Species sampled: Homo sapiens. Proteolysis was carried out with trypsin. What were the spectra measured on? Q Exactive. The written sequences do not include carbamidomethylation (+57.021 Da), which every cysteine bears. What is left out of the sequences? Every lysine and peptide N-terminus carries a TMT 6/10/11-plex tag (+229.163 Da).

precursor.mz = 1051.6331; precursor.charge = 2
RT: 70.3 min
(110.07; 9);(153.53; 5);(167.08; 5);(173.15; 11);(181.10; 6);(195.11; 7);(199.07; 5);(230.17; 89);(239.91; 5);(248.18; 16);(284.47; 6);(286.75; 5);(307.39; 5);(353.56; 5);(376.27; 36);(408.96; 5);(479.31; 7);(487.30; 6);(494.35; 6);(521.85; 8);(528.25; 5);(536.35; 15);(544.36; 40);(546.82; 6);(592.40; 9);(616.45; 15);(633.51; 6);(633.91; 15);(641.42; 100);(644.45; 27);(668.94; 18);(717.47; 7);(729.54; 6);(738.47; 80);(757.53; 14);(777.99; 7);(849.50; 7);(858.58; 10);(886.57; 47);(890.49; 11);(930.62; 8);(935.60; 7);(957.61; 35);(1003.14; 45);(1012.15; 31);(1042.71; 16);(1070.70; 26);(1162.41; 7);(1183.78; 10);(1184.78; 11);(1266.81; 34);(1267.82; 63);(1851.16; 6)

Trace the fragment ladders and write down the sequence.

For precursor m/z 1051.6331 and charge 2+: neutral mass 2101.252 Da.

Reading from the C-terminal end, the y series starts at water plus a proton (19.018):
y1 376.27: +357.25 = K(+229.16)
y3 544.36: +168.09 = a mass that would fit A + P
y4 641.42: +97.06 = P
y5 738.47: +97.05 = P
Remaining mass between the last y ion and MH+: 1363.79 = an unread stretch

b-ion series, N-terminus onward, starting at 1.007 (a proton):
b2 644.45: +643.44 = a mass that would fit G + K(+229.16), after taking off the terminal +229.16
b3 757.53: +113.08 = L/I
b4 886.57: +129.04 = E
b5 957.61: +71.04 = A
b6 1070.70: +113.09 = L/I
b7 1183.78: +113.08 = L/I

Between the cleavages of b 1183.78 and y 738.47, by the precursor mass: 181.02 = T(+79.97)

That gives [643.44]LEALLT(+79.97)PP[168.09]K; these steps do not settle the rest. L = Leu or Ile.

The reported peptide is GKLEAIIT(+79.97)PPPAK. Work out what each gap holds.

Gap 643.44 -> (+229.16)-GK(+229.16) (643.442)
Gap 168.09 -> PA (168.090)
The whole peptide comes to 2101.252 Da, against 2101.252 measured.

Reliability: 0.99
Peaks accounted for: 641.42 y4, 230.17 tag ion, 738.47 y5, 886.57 b4, 544.36 y3, 376.27 y1, 957.61 b5, 1266.81 b8-H3PO4, 644.45 b2, 1070.70 b6, 1042.71 a6, 616.45 a2, 633.91 b8-H3PO4++, 757.53 b3, 1184.78 b7 isotope, 1183.78 b7, 858.58 a4, 592.40 b7++, 195.11 PP internal, 729.54 a3